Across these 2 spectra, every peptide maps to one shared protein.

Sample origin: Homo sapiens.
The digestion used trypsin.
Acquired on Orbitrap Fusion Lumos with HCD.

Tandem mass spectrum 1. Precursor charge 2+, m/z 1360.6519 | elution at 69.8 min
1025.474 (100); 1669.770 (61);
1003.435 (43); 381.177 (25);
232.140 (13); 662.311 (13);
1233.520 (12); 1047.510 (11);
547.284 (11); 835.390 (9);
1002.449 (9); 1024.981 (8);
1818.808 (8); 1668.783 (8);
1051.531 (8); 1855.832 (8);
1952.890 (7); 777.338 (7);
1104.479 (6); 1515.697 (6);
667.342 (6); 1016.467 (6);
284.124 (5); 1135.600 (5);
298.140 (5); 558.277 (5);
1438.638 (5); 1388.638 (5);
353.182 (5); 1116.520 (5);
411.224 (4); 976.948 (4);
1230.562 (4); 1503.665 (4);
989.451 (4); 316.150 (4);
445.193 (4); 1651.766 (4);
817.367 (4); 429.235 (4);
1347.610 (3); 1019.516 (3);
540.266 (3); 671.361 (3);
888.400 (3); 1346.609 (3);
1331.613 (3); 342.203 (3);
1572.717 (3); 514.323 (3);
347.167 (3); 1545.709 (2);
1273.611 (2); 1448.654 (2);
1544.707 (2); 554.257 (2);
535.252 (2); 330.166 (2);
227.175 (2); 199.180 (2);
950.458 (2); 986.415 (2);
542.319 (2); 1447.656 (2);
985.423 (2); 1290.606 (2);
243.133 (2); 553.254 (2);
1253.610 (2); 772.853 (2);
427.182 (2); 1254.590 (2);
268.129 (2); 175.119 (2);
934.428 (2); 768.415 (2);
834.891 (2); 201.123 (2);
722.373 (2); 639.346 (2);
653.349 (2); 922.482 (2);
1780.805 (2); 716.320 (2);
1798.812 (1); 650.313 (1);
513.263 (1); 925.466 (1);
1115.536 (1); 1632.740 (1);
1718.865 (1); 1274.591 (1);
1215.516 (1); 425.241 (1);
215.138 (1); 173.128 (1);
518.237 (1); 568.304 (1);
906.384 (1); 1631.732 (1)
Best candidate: LLDSLEPPGEPGPSTNIPEN(+0.98)DTVDGR
Posterior probability: 0.99
Identified fragments: 173.128 = int. SL-CO, 175.119 = y1, 199.180 = a2, 201.123 = int. SL, 215.138 = int. LE-CO, 227.175 = b2, 232.140 = y2, 243.133 = int. LE, 284.124 = int. PGE, 298.140 = int. LDS-H2O, 316.150 = int. LDS, 330.166 = int. SLE, 342.203 = b3, 347.167 = y3, 381.177 = int. EPPG, 411.224 = b4-H2O, 429.235 = b4, 445.193 = int. DSLE, 514.323 = a5, 535.252 = int. PPGEPG, 542.319 = b5, 547.284 = y5, 554.257 = int. PGPSTN, 653.349 = b6-H2O, 662.311 = y6, 671.361 = b6, 768.415 = b7, 777.338 = y7, 835.390 = y16(2+), 906.384 = y8, 922.482 = b9, 976.948 = y19(2+), 985.423 = y9-H2O, 986.415 = y9-NH3, 1003.435 = y9, 1016.467 = y20-H2O(2+), 1025.474 = y20(2+), 1051.531 = b10, 1116.520 = y10, 1230.562 = y11, 1331.613 = y12, 1515.697 = y14, 1572.717 = y15, 1651.766 = y16-H2O, 1669.770 = y16, 1780.805 = y17-H2O, 1798.812 = y17, 1855.832 = y18, 1952.890 = y19

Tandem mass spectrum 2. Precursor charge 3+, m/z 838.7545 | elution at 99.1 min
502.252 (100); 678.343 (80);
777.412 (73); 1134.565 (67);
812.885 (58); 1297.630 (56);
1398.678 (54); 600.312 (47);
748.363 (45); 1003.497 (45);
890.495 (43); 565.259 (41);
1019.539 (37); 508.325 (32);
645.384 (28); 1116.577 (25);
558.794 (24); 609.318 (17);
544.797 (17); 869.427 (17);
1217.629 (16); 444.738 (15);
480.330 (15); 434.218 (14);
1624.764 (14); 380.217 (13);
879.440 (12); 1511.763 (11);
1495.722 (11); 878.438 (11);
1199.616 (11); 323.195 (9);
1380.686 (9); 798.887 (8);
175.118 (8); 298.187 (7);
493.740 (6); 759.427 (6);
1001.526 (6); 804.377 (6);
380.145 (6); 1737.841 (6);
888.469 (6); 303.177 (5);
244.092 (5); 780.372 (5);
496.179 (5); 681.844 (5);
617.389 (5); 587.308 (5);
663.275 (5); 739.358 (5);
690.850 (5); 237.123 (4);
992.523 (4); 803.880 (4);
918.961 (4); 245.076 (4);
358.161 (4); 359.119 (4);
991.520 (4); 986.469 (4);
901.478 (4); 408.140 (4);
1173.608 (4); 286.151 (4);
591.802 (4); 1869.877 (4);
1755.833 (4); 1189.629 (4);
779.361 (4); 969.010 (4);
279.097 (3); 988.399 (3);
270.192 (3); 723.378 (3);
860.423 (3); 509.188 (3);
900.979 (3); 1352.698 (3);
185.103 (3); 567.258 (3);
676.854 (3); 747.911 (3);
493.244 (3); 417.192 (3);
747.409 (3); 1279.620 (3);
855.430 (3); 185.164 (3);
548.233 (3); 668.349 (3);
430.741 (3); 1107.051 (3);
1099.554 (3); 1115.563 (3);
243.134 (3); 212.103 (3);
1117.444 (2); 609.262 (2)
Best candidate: (+27.99)-RIPIHNEDITYDELVLMMQR
Posterior probability: 0.85
Identified fragments: 175.118 = y1, 185.103 = b1, 243.134 = int. EL, 244.092 = int. NE, 245.076 = int. ED, 270.192 = a2, 279.097 = int. YD, 286.151 = y2-NH3, 298.187 = b2, 303.177 = y2, 323.195 = b5(2+), 358.161 = int. EDI, 359.119 = int. NED, 380.145 = int. TYD, 380.217 = b6(2+), 408.140 = int. YDE, 417.192 = y3-NH3, 434.218 = y3, 444.738 = b7(2+), 480.330 = a4, 493.244 = b8-H2O(2+), 493.740 = b8-NH3(2+), 496.179 = int. HNED, 502.252 = b8(2+), 508.325 = b4, 509.188 = int. TYDE, 548.233 = y4-NH3, 558.794 = b9(2+), 565.259 = y4, 600.312 = b10-H2O(2+), 609.318 = b10(2+), 617.389 = a5, 645.384 = b5, 678.343 = y5, 681.844 = b11-H2O(2+), 690.850 = b11(2+), 739.358 = b12-H2O(2+), 748.363 = b12(2+), 759.427 = b6, 777.412 = y6, 803.880 = b13-H2O(2+), 804.377 = b13-NH3(2+), 812.885 = b13(2+), 860.423 = b14-H2O(2+), 869.427 = b14(2+), 888.469 = b7, 890.495 = y7, 918.961 = b15(2+), 986.469 = b8-NH3, 1001.526 = y8-H2O, 1003.497 = b8, 1019.539 = y8, 1099.554 = b9-NH3, 1116.577 = b9, 1134.565 = y9, 1189.629 = a10, 1199.616 = b10-H2O, 1217.629 = b10, 1279.620 = y10-H2O, 1297.630 = y10, 1352.698 = a11, 1380.686 = b11, 1398.678 = y11, 1495.722 = b12, 1511.763 = y12, 1624.764 = b13, 1737.841 = b14, 1755.833 = y14, 1869.877 = y15

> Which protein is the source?
Protein TFG (TFG, Q92734).

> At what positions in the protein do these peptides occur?
RIPIHNEDITYDELVLMMQR (23-42), LLDSLEPPGEPGPSTNIPENDTVDGR (119-144).

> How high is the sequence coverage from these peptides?
Covered: 46 of 400 residues = 12%.